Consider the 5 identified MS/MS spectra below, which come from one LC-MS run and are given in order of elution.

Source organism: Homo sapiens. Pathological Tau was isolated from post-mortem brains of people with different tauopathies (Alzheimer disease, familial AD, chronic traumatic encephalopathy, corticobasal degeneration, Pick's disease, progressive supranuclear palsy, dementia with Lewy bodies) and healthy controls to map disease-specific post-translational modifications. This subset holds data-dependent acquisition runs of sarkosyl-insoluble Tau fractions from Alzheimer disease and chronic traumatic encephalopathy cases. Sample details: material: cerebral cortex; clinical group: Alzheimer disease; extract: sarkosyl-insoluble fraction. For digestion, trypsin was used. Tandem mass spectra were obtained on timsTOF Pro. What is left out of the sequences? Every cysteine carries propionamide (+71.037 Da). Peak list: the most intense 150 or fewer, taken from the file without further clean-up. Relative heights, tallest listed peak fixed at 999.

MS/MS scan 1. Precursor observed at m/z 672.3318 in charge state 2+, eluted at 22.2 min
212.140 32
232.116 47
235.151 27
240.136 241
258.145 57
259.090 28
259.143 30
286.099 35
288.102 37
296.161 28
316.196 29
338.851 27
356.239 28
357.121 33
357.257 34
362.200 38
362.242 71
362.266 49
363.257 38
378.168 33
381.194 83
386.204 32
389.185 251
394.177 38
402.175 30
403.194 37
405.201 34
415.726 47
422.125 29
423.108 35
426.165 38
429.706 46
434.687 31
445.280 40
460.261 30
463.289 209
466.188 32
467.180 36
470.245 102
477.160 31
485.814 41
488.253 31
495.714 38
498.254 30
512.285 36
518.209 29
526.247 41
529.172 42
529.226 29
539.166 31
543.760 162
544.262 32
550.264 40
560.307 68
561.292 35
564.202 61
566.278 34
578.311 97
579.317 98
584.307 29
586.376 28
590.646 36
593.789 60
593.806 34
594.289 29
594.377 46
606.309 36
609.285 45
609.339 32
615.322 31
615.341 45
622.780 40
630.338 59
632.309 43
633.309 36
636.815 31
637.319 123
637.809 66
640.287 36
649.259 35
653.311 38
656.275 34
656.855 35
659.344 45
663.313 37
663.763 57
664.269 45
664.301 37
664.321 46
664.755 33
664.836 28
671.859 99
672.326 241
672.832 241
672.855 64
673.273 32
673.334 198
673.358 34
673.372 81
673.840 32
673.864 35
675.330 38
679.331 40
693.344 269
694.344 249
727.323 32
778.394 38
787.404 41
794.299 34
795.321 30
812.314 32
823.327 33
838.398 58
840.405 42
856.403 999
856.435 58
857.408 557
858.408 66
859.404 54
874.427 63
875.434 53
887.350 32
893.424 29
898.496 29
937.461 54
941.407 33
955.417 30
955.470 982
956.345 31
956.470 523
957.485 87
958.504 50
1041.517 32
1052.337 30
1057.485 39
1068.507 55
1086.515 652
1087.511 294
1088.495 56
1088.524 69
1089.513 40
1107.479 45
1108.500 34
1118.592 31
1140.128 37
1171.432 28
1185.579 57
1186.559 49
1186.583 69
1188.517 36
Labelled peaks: 856.403 = y7+, 955.470 = y8+, 1086.515 = y9+, 857.408 = y7+ M+1, 956.470 = y8+ M+1, 1087.511 = y9+ M+1, 693.344 = y6+, 389.185 = b4+, 672.326 = prec++, 672.832 = prec++ M+1, 240.136 = b3-H2O+, 463.289 = y4+, 673.334 = prec++ M+2, 543.760 = y9++, 470.245 = b5-H2O+, 578.311 = y5+, 362.242 = y3+, 1088.524 = y9+ M+2, 1186.583 = y10+ M+1, 560.307 = y5-H2O+, 858.408 = y7+ M+2, 838.398 = y7-H2O+, 258.145 = b3+, 1185.579 = y10+, 1068.507 = y9-H2O+, 859.404 = y7+ M+3, 937.461 = y8-H2O+, 445.280 = y4-H2O+, 675.330 = y6-H2O+, 394.177 = internal MVY, 561.292 = y5-NH3+, 378.168 = internal VYD, 544.262 = y9++ M+1, 673.840 = prec++ M+3, 488.253 = b5+, 636.815 = y11++, 460.261 = a5+
Putative peptide: ASVMVYDDTSKK
Confidence: 99%
Chemical formula: C57H94N14O21S | Theoretical neutral mass: 1342.6439 Da | Precursor mass error: +3.9 ppm

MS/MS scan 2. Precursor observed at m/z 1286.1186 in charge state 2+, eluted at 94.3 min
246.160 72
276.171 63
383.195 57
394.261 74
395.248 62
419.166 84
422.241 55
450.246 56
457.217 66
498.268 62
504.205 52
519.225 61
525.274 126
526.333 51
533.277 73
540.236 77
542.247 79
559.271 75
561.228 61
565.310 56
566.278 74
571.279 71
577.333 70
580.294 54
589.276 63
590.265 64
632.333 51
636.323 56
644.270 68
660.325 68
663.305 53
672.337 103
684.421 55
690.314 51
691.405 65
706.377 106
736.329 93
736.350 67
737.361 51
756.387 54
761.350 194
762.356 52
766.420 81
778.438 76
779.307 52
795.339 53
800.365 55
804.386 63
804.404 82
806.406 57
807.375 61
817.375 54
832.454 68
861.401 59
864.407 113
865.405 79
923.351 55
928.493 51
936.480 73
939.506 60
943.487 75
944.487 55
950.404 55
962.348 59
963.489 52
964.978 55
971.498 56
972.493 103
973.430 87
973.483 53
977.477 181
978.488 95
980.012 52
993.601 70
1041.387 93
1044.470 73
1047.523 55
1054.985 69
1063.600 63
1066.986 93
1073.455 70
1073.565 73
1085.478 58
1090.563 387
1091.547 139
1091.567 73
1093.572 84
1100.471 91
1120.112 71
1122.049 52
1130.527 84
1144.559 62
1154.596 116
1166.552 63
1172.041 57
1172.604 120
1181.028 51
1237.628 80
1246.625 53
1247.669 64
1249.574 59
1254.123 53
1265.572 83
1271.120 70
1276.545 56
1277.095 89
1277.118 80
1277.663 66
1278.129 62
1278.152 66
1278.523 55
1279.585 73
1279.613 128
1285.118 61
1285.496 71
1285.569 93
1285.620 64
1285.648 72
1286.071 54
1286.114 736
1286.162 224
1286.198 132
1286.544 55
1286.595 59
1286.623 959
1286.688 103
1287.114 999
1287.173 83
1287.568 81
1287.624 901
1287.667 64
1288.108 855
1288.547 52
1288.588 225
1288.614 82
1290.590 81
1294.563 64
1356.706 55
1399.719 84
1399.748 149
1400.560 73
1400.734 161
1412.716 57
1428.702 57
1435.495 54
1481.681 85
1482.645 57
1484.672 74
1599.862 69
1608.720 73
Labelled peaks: 1286.114 = prec++, 1090.563 = b11+, 977.477 = b10+, 864.407 = b9+, 672.337 = b7-CH4SO+, 978.488 = b10+ M+1, 736.329 = b7+, 1481.681 = y12+, 1277.118 = prec-H2O++, 865.405 = b9+ M+1, 778.438 = y7+, 1091.567 = b11+ M+1, 691.405 = y6+, 276.171 = y2-H2O+, 589.276 = b6+, 1254.123 = prec-CH4SO++
Putative peptide: VADGM(+15.99)VFGALLPCEECSGQLVFK
Confidence: 90%
Chemical formula: C113H179N27O35S3 | Theoretical neutral mass: 2570.2219 Da | Precursor mass error: +0.3 ppm

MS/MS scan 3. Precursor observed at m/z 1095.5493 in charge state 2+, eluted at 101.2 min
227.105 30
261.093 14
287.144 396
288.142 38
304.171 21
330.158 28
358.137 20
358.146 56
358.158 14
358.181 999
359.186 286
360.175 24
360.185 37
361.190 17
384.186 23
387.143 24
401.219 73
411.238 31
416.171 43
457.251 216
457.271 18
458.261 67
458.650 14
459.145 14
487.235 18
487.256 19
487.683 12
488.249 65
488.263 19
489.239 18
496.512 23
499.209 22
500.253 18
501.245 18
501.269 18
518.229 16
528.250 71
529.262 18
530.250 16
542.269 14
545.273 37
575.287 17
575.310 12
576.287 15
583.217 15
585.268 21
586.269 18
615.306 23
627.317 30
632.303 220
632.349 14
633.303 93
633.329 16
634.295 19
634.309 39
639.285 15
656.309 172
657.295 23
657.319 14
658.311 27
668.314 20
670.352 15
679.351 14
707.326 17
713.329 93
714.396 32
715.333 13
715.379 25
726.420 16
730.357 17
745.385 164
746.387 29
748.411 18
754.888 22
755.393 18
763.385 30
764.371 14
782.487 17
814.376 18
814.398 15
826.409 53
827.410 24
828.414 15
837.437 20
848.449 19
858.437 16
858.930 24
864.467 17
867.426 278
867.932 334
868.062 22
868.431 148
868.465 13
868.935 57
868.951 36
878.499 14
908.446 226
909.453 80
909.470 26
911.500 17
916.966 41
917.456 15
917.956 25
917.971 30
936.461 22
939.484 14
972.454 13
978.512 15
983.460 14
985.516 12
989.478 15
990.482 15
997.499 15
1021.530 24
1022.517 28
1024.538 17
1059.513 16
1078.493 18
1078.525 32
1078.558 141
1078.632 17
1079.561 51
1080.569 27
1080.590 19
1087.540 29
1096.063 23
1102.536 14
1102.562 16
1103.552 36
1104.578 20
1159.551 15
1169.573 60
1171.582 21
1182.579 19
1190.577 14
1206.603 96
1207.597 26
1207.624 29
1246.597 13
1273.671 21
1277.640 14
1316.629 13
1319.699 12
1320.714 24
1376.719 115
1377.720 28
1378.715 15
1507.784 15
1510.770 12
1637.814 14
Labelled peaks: 358.181 = b3+, 287.144 = b2+, 867.932 = y16++ M+1, 359.186 = b3+ M+1, 867.426 = y16++, 908.446 = y8+, 632.303 = y6+, 457.251 = b4+, 656.309 = internal PEMGLQ, 745.385 = y7+, 868.431 = y16++ M+2, 1078.558 = y10+, 1376.719 = y13+, 1206.603 = y11+, 633.303 = y6+ M+1, 909.453 = y8+ M+1, 401.219 = y3+, 528.250 = internal PEMGL, 488.249 = y4+, 1169.573 = b11+, 868.935 = y16++ M+3, 358.146 = internal PEM, 1079.561 = y10+ M+1, 916.966 = y17++, 634.309 = y6+ M+2, 360.185 = b3+ M+2, 227.105 = internal PE, 746.387 = y7+ M+1, 1377.720 = y13+ M+1, 1080.569 = y10+ M+2, 1207.597 = y11+ M+1, 858.930 = y16-NH3++, 1021.530 = y9+, 384.186 = y3-NH3+, 814.376 = b7+, 575.287 = y5+, 361.190 = b3+ M+3, 858.437 = y16-H2O++, 1378.715 = y13+ M+2, 1507.784 = y14+, 261.093 = internal EM, 1319.699 = y12+
Putative peptide: (+42.01)-MLAVPEMGLQGLYIGSSPER
Confidence: 99%
Chemical formula: C96H156N24O30S2 | Theoretical neutral mass: 2189.0861 Da | Precursor mass error: -0.9 ppm

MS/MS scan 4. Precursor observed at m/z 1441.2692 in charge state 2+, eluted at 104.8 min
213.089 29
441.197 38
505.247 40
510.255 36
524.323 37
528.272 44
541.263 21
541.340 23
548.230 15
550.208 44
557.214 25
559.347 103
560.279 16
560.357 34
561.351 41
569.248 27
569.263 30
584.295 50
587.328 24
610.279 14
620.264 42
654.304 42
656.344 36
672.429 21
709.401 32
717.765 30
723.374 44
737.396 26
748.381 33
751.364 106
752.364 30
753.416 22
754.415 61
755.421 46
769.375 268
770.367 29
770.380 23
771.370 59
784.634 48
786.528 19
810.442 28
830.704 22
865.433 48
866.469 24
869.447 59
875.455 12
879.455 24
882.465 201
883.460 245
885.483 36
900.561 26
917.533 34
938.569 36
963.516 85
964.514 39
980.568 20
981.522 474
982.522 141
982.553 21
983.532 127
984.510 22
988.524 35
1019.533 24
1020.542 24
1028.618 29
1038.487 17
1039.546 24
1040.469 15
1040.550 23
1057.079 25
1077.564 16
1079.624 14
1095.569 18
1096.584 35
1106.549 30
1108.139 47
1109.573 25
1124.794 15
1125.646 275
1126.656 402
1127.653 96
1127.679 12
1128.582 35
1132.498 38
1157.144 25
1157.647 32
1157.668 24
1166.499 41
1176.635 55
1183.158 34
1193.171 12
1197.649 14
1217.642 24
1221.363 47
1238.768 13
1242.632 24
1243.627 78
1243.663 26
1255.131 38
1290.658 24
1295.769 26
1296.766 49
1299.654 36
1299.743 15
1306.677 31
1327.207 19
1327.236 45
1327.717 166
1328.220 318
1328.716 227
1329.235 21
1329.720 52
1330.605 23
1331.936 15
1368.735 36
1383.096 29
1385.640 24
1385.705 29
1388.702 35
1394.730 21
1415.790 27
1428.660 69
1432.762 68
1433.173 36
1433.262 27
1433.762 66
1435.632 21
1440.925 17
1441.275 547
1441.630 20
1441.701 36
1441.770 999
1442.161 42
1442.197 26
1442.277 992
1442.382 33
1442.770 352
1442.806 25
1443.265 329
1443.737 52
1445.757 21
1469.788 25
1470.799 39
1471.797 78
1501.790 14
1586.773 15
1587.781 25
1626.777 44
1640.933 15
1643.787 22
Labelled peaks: 1441.770 = prec++ M+1, 1442.277 = prec++ M+2, 1441.275 = prec++, 981.522 = b10+, 1442.770 = prec++ M+3, 1125.646 = y10+, 769.375 = b8+, 882.465 = b9+, 982.522 = b10+ M+1, 983.532 = b10+ M+2, 751.364 = b8-H2O+, 559.347 = y5+, 963.516 = b10-H2O+, 1432.762 = prec-NH3++, 1433.762 = prec-NH3++ M+2, 1327.236 = y26++, 964.514 = b10-H2O+ M+1, 1470.799 = y13+ M+1, 441.197 = b4+, 1299.654 = b14+, 885.483 = y16-NH3++, 1157.647 = y22++ M+1, 569.263 = b6+, 752.364 = b8-H2O+ M+1, 1028.618 = y9+, 1433.262 = prec-NH3++ M+1, 1295.769 = y12+, 1057.079 = y20++, 1469.788 = y13+, 1587.781 = b16+ M+1, 1157.144 = y22++, 1242.632 = b13+, 541.340 = y5-H2O+, 770.380 = b8+ M+1, 1643.787 = b17+, 541.263 = a6+, 672.429 = y6+, 1394.730 = b15-H2O+, 1095.569 = b12+, 1077.564 = b12-H2O+, 1586.773 = b16+
Putative peptide: DIPDGATVLVGGFGLCGIPENLIDALLK
Confidence: 99%
Chemical formula: C130H213N31O40S | Theoretical neutral mass: 2880.5307 Da | Precursor mass error: -2.4 ppm

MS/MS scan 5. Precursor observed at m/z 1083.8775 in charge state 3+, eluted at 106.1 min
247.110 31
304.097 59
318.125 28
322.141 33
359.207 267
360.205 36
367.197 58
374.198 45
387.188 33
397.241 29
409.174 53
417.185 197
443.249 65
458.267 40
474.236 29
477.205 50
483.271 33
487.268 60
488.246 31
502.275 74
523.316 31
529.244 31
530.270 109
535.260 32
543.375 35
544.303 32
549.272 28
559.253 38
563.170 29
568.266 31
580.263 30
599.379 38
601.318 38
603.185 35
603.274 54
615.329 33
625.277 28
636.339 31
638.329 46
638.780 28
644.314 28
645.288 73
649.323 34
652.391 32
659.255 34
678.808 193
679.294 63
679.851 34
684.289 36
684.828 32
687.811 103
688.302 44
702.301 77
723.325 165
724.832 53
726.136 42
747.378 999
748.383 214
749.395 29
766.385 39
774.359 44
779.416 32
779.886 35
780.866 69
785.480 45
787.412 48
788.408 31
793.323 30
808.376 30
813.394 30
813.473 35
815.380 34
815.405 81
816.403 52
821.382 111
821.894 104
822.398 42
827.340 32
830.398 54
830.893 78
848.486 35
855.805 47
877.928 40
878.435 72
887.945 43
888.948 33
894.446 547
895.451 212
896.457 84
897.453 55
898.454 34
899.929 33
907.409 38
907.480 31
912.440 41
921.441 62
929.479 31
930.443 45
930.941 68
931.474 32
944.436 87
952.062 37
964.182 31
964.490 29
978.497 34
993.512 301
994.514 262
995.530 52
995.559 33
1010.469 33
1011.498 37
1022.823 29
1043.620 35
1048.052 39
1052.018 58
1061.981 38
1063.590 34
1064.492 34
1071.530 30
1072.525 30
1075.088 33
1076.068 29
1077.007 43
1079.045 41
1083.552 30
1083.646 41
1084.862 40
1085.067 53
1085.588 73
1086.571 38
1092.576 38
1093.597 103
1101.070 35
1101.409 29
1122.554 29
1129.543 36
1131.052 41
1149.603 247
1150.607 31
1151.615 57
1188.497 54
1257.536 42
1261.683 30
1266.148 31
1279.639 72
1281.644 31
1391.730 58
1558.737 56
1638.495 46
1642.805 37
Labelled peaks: 747.378 = y6+, 894.446 = y7+, 993.512 = y8+, 359.207 = y3+, 994.514 = y8+ M+1, 1149.603 = y10+, 748.383 = y6+ M+1, 895.451 = y7+ M+1, 417.185 = b3+, 530.270 = b4+, 896.457 = y7+ M+2, 443.249 = internal LSLE, 487.268 = y4+, 304.097 = b2+, 1391.730 = y12+, 897.453 = y7+ M+3, 787.412 = y14-H2O++, 374.198 = y6++, 1257.536 = b11-NH3+, 1092.576 = y9+, 684.289 = b6-NH3+, 387.188 = internal ESVA, 1266.148 = y23-H2O++, 1150.607 = y10+ M+1, 644.314 = b5+
Putative peptide: CELINGIEDESVALTLSLEGVVFPYQPSR
Confidence: 90%
Chemical formula: C144H229N35O48S | Theoretical neutral mass: 3248.6275 Da | Precursor mass error: -5.2 ppm